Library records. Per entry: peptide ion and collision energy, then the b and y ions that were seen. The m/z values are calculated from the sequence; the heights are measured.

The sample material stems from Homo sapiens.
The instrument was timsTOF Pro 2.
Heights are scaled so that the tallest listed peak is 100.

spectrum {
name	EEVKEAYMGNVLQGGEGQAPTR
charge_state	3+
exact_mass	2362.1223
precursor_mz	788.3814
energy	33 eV
m/z	I(rel) [%]	label
358.1609	17.74	b3
373.2194	38.72	y3
444.2565	37.08	y4
500.7440	43.55	y10++
557.2860	100.00	y11++
572.3151	91.94	y5
576.2555	38.72	b10++
606.8202	64.50	y12++
625.7897	43.55	b11++
629.3365	16.13	y6
682.3317	72.56	b12++
746.3610	61.28	b13++
815.4006	43.55	y8
849.3989	16.13	b7
872.4221	90.33	y9
995.9624	16.13	b19++
1000.4807	17.74	y10
1053.0259	17.74	y20++
1113.5647	16.13	y11
1151.5038	70.95	b10
1250.5721	37.08	b11
}

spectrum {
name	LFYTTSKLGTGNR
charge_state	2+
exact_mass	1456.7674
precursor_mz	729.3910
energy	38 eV
m/z	I(rel) [%]	label
261.1598	100.00	b2
346.1833	53.96	y3
424.2231	34.91	b3
447.2310	36.50	y4
504.2525	87.30	y5
525.2708	68.26	b4
617.3365	17.46	y6
745.4315	98.39	y7
832.4636	74.61	y8
933.5112	36.50	y9
954.5295	80.96	b8
1034.5590	34.91	y10
1112.5986	60.30	b10
1197.6222	58.74	y11
1344.6907	31.74	y12
}

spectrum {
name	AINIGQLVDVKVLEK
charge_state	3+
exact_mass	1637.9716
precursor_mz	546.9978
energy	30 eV
m/z	I(rel) [%]	label
299.1714	62.35	b3
389.2395	85.69	y3
465.2870	45.46	y8++
488.3079	59.72	y4
521.8290	36.35	y9++
585.8583	84.42	y10++
614.3690	16.88	y11++
616.4028	27.27	y5
670.9110	45.46	y12++
715.4713	67.53	y6
830.4982	48.05	y7
929.5666	100.00	y8
1042.6506	29.86	y9
1170.7092	15.59	y10
1227.7307	29.86	y11
}

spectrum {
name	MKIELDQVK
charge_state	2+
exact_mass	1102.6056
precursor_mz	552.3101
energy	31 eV
m/z	I(rel) [%]	label
373.2268	83.98	b3
374.2398	43.99	y3
502.2694	17.33	b4
602.3508	37.33	y5
731.3934	30.66	y6
844.4775	100.00	y7
972.5724	14.66	y8
}

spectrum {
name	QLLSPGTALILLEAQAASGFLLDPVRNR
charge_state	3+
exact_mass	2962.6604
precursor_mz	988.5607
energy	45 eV
m/z	I(rel) [%]	label
242.1499	45.87	b2
321.1957	47.07	y5++
355.2340	55.27	b3
442.2660	30.59	b4
641.3842	55.27	y5
756.4111	51.76	y6
772.4206	28.25	y14++
807.9391	44.70	y15++
872.4604	89.40	y16++
929.0025	28.25	y17++
982.5792	48.24	y8
1042.0865	28.25	y19++
1134.1471	24.71	y21++
1184.6710	61.18	y22++
1213.1818	51.76	y23++
1261.7081	44.70	y24++
1273.7012	100.00	y11
1305.2241	39.99	y25++
1361.7661	41.19	y26++
1415.7754	44.70	y13
1548.8995	11.77	b15
}

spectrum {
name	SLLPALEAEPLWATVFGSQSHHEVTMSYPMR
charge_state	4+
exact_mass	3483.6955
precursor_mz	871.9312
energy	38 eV
m/z	I(rel) [%]	label
201.1234	100.00	b2
314.2074	64.70	b3
403.2122	51.76	y3
482.2973	11.77	b5
566.2755	57.67	y4
653.3076	25.88	y5
737.8319	56.49	y12++
784.3480	54.10	y6
873.8879	51.76	y15++
885.3958	31.76	y7
947.4222	52.93	y16++
996.9564	60.01	y17++
1047.4802	54.10	y18++
1082.9988	38.82	y19++
1176.0385	29.42	y20++
1250.5657	11.77	y10
1281.1068	90.58	y22++
1345.6282	69.43	y23++
1381.1467	39.99	y24++
}

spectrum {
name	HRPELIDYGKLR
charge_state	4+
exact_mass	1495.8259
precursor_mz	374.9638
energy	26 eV
m/z	I(rel) [%]	label
260.6350	95.02	b4++
288.2030	70.02	y2
294.1673	39.99	b2
391.2201	61.67	b3
416.2980	46.66	y3
431.2325	100.00	b7++
473.3195	18.33	y4
520.2626	61.67	b4
633.3467	78.32	b5
636.3828	76.66	y5
751.4097	39.99	y6
861.4577	53.32	b7
}